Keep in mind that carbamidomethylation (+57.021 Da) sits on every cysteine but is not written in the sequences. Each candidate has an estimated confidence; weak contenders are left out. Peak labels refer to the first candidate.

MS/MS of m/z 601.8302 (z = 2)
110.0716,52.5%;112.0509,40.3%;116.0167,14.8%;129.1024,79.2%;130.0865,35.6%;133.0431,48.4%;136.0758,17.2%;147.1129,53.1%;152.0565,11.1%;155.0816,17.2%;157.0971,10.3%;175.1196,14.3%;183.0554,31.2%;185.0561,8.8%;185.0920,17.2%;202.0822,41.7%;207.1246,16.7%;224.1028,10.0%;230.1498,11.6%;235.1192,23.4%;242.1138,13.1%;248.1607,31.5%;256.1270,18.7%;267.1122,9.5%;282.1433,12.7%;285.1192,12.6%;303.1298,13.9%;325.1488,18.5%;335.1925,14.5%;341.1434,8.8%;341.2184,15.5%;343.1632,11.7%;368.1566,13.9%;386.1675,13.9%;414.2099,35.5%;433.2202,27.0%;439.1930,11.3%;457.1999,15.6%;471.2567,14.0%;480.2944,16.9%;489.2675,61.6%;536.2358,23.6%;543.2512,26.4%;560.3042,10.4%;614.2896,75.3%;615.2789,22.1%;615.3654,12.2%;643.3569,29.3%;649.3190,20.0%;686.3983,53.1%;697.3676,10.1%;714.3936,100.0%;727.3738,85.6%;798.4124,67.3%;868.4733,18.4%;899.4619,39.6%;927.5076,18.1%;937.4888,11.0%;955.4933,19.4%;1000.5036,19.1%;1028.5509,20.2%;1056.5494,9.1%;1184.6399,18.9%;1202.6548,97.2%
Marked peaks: {"147.1129": "y1", "248.1607": "y2", "335.1925": "y3", "489.2675": "y5", "560.3042": "y6", "433.2202": "b3", "643.3569": "b5", "714.3936": "b6", "868.4733": "b8", "955.4933": "b9", "1056.5494": "b10", "129.1024": "y1-H2O", "130.0865": "y1-NH3", "230.1498": "y2-H2O", "471.2567": "y5-H2O", "1028.5509": "y10-H2O", "697.3676": "b6-NH3", "937.4888": "b9-H2O", "615.3654": "a5", "686.3983": "a6", "927.5076": "a9", "1202.6548": "prec", "224.1028": "int. PGS-H2O", "242.1138": "int. PGS", "343.1632": "int. PGST"}
Best match: RFEPLAPGSTK (confidence 99%)
Theoretical neutral mass: 1201.6455 Da
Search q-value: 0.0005
Precursor neutral mass: 1201.646 Da

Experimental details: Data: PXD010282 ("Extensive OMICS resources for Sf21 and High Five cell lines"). The study's record names Spodoptera frugiperda and Trichoplusia ni. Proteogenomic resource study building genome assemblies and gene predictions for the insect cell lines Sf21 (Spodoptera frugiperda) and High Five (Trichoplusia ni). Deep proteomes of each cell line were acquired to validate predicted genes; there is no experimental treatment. The sample: strain: Sf21; material: cells; extract: tryptic peptides, high pH reversed-phase prefractionated; method: MaxQuant Andromeda peak list, HCD FTMS. Protein cleavage by trypsin. The software merged each recognised isotope cluster into one peak at charge 1.